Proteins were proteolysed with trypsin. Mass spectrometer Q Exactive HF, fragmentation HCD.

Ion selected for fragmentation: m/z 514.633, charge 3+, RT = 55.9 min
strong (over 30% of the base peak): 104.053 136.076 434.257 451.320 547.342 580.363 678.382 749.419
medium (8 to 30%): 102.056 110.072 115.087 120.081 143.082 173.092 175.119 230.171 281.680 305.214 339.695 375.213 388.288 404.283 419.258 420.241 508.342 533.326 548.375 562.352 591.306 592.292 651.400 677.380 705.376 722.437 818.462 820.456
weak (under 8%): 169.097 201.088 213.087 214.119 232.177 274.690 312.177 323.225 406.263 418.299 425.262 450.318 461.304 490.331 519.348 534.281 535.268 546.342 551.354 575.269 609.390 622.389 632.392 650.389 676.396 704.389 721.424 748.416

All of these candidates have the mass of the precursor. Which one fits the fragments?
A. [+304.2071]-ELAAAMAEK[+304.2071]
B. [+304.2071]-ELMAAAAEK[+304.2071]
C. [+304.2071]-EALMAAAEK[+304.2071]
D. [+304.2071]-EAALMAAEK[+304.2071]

Which one? B, [+304.2071]-ELMAAAAEK[+304.2071]. Matched b and y ions: 5 for A, 9 for B, 7 for C and 6 for D.

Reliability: 99%
Peak labels: 102.056 (imm(E)); 104.053 (imm(M)); 115.087 (internal AA-CO); 143.082 (internal AA); 173.092 (internal AE-CO); 201.088 (internal AE); 214.119 (internal AAA); 281.680 (y2-H2O++); 305.214 (whole tag); 406.263 (a1); 434.257 (b1); 451.320 (y1); 519.348 (a2); 547.342 (b2); 562.352 (y2-H2O); 580.363 (y2); 650.389 (a3); 651.400 (y3); 678.382 (b3); 721.424 (a4); 722.437 (y4); 749.419 (b4); 820.456 (b5)